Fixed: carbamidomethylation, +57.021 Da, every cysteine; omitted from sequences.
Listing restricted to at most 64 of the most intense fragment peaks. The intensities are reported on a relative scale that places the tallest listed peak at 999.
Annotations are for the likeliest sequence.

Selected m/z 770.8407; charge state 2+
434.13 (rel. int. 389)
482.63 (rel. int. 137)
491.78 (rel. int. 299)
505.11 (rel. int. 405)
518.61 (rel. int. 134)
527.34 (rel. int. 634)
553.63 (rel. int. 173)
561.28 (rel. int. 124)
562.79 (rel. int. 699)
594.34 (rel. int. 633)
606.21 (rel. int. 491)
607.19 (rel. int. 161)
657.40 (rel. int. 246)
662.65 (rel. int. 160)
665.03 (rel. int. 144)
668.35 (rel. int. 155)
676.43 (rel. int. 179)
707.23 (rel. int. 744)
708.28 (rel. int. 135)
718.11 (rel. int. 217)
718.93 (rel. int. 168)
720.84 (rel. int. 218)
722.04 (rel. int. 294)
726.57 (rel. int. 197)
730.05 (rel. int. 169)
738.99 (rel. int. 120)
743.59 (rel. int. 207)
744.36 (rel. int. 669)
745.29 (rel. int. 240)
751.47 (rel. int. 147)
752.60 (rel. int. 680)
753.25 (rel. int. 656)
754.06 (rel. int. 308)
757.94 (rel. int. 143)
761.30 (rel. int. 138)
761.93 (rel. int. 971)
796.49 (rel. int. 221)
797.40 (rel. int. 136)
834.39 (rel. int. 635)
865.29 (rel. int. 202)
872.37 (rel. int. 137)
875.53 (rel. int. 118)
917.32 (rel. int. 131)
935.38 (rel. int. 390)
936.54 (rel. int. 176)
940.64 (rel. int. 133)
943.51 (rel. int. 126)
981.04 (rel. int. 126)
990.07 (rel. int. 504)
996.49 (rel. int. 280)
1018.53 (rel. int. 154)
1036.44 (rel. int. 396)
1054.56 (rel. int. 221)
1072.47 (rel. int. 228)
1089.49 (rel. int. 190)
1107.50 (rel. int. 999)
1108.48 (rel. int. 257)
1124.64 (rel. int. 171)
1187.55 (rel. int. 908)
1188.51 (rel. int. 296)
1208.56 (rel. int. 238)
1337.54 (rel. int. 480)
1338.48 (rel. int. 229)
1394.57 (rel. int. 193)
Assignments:
434.13 → y4
505.11 → y5 +A
606.21 → y6 +T
707.23 → y7 +T
865.29 → y9 +SA
1108.48 → y11 +QD
561.28 → b5
834.39 → b8 +DSA
935.38 → b9 +T
1036.44 → b10 +T
1107.50 → b11 +A
1208.56 → b12 +T
1337.54 → b13 +E
1394.57 → b14 +G
761.30 → y8-NH3
917.32 → b9-H2O
1089.49 → b11-H2O
761.93 → precursor-H2O²⁺
607.19 → y6 13C
708.28 → y7 13C
936.54 → b9 13C
1338.48 → b13 13C
Best hit: IFGDQDSATTATEGQ
Chance of being right: 99%
Modifications: none; Molecular formula: C63H97N17O28; Monoisotopic mass: 1539.6689 Da; Precursor error: -1.3 ppm; Intensity explained: 41%; Backbone bonds with an ion: 10 of 14; Stretches of unproven order: I1-D4, S7-A8

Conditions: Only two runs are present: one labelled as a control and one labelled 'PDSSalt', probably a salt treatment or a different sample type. Proteins were digested with trypsin. The technique used to fragment the peptides was CID. Low-resolution MS/MS; allow 0.5 m/z on fragment masses.